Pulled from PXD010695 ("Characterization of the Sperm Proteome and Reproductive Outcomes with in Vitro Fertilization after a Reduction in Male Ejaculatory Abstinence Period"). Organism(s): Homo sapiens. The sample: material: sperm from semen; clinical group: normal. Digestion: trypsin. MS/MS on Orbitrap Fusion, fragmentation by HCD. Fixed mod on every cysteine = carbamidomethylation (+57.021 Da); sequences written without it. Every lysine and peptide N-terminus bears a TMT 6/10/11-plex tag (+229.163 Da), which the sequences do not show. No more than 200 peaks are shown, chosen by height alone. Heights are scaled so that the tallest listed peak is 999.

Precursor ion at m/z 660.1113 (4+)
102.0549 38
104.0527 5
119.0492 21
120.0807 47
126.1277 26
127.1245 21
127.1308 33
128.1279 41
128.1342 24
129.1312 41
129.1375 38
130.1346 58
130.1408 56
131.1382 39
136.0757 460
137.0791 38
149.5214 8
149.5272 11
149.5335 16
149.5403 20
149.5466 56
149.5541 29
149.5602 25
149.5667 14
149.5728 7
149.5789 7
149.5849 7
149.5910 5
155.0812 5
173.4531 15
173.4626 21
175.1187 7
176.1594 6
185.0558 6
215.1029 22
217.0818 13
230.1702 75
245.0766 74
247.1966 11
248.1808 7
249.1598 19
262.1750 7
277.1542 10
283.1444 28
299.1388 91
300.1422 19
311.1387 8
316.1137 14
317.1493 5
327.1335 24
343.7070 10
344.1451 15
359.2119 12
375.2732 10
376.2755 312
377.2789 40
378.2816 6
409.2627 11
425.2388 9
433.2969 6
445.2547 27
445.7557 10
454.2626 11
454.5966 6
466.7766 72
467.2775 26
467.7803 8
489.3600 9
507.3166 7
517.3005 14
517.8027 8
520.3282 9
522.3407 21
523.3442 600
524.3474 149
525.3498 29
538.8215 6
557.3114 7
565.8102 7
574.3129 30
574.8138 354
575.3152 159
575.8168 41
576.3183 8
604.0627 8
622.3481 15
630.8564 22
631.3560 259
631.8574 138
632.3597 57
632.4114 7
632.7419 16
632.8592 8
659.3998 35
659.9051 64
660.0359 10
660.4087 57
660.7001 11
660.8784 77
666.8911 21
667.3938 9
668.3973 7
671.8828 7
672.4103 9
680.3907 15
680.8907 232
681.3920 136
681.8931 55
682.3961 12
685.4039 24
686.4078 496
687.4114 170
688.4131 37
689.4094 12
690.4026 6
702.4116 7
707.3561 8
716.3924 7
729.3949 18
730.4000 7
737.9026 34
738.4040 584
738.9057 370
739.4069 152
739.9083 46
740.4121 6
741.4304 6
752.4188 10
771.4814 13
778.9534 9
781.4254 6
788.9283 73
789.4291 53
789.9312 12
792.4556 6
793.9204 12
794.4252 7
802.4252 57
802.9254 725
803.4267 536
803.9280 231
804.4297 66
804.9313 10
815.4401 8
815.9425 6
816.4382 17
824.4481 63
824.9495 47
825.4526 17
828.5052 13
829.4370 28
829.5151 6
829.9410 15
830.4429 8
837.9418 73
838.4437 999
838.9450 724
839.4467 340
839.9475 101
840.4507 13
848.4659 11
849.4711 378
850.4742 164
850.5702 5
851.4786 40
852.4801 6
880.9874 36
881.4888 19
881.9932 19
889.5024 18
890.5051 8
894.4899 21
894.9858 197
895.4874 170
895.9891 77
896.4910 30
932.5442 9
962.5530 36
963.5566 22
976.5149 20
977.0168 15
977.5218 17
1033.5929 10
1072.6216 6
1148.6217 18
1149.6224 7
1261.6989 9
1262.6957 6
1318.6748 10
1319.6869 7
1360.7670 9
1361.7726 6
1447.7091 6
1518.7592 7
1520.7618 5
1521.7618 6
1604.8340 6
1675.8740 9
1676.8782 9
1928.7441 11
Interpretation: ETKDTDIVDEAIYYFK (99%)
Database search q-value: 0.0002; From protein: Actin-related protein 2/3 complex subunit 3 (ARPC3, O15145); Location: 35-50; Neutral mass: 2636.416 Da
Assignments: y1 at 376.2755, y2 at 523.3442, y2²⁺ at 262.1750, y3 at 686.4078, y3²⁺ at 343.7070, y4 at 849.4711, y4²⁺ at 425.2388, y5 at 962.5530, b1 at 359.2119, b3²⁺ at 409.2627, b4 at 932.5442, b4²⁺ at 466.7766, b5 at 1033.5929, b5²⁺ at 517.3005, b6 at 1148.6217, b6²⁺ at 574.8138, b7 at 1261.6989, b7²⁺ at 631.3560, b8 at 1360.7670, b8²⁺ at 680.8907, b9²⁺ at 738.4040, b10 at 1604.8340, b10²⁺ at 802.9254, b11 at 1675.8740, b11²⁺ at 838.4437, b12²⁺ at 894.9858, b13²⁺ at 976.5149, y3-H2O at 668.3973, b6-H2O²⁺ at 565.8102, b7-H2O²⁺ at 622.3481, b8-H2O²⁺ at 671.8828, b9-H2O²⁺ at 729.3949, b10-H2O²⁺ at 793.9204, b11-H2O²⁺ at 829.4370, int(VD) at 215.1029, int(DT) at 217.0818, int(DE) at 245.0766, int(IY-CO) at 249.1598, int(IY) at 277.1542, int(YF-CO) at 283.1444, int(YY-CO) at 299.1388, int(YF) at 311.1387, int(DEA) at 316.1137, int(YY) at 327.1335, int(VDE) at 344.1451, immonium E at 102.0549, immonium F at 120.0807, immonium Y at 136.0757, intact tag at 230.1702, tag reporter at 126.1277, tag reporter at 127.1245, tag reporter at 127.1308, tag reporter at 128.1279, tag reporter at 128.1342, tag reporter at 129.1312, tag reporter at 129.1375, tag reporter at 130.1346, tag reporter at 130.1408, tag reporter at 131.1382, immonium Y isotope at 137.0791, int(YY-CO) isotope at 300.1422, y1 isotope at 377.2789, y1 2nd isotope at 378.2816, b4²⁺ isotope at 467.2775, b4²⁺ 2nd isotope at 467.7803, b5²⁺ isotope at 517.8027, y2 isotope at 524.3474, y2 2nd isotope at 525.3498, b6²⁺ isotope at 575.3152, b6²⁺ 2nd isotope at 575.8168, b6²⁺ 3rd isotope at 576.3183, b7²⁺ isotope at 631.8574, b7²⁺ 2nd isotope at 632.3597, b7²⁺ 3rd isotope at 632.8592, b8²⁺ isotope at 681.3920, b8²⁺ 2nd isotope at 681.8931, b8²⁺ 3rd isotope at 682.3961, y3 isotope at 687.4114, y3 2nd isotope at 688.4131, b9²⁺ isotope at 738.9057, b9²⁺ 2nd isotope at 739.4069, b9²⁺ 3rd isotope at 739.9083, b10-H2O²⁺ isotope at 794.4252, b10²⁺ isotope at 803.4267, b10²⁺ 2nd isotope at 803.9280, b10²⁺ 3rd isotope at 804.4297, b11-H2O²⁺ isotope at 829.9410, b11-H2O²⁺ 2nd isotope at 830.4429, b11²⁺ isotope at 838.9450, b11²⁺ 2nd isotope at 839.4467, b11²⁺ 3rd isotope at 839.9475, y4 isotope at 850.4742, y4 2nd isotope at 851.4786, y4 3rd isotope at 852.4801, b12²⁺ isotope at 895.4874, b12²⁺ 2nd isotope at 895.9891, b12²⁺ 3rd isotope at 896.4910, y5 isotope at 963.5566, b13²⁺ isotope at 977.0168, b13²⁺ 2nd isotope at 977.5218, b6 isotope at 1149.6224, b7 isotope at 1262.6957, b8 isotope at 1361.7726, b11 isotope at 1676.8782